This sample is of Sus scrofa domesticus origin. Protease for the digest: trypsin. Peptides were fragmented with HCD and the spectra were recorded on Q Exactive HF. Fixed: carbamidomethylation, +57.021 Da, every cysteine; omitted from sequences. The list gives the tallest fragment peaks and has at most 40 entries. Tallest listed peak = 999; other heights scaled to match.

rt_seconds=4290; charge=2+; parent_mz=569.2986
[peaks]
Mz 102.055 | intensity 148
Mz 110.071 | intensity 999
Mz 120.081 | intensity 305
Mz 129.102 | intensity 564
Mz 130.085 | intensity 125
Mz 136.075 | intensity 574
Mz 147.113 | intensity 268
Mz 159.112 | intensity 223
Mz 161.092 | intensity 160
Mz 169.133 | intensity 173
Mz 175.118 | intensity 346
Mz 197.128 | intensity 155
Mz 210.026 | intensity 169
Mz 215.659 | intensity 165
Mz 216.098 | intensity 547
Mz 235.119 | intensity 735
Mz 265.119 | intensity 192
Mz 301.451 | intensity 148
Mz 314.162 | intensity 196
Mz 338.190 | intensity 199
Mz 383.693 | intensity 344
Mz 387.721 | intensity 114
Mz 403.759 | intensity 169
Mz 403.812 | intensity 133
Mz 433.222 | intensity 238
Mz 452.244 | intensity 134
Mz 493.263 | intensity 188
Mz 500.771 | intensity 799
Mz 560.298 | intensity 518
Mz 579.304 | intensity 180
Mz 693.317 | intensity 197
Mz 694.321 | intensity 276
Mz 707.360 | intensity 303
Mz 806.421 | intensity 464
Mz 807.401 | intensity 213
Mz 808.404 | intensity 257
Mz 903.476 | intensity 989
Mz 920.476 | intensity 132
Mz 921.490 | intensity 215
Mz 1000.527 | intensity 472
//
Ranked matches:
- HPPVQWAFR (confidence 0.99)
Modified residues: none
Molecular formula: C55H76N16O11
Calculated monoisotopic mass: 1136.5879 Da
Mass error: -4.7 ppm
Bond coverage: 6 of 8
Neutral mass: 1136.583 Da
Stretches of unproven order: W6-F8
Fragment assignments:
ion	m/z
imm(H)	110.071
imm(F)	120.081
int PV-CO	169.133
y1+	175.118
int PV	197.128
b2+	235.119
b3-H2O+	314.162
y7++	452.244
y8++	500.771
prec-H2O++	560.298
y4+	579.304
y5+	707.360
y6+	806.421
y7+	903.476
y8+	1000.527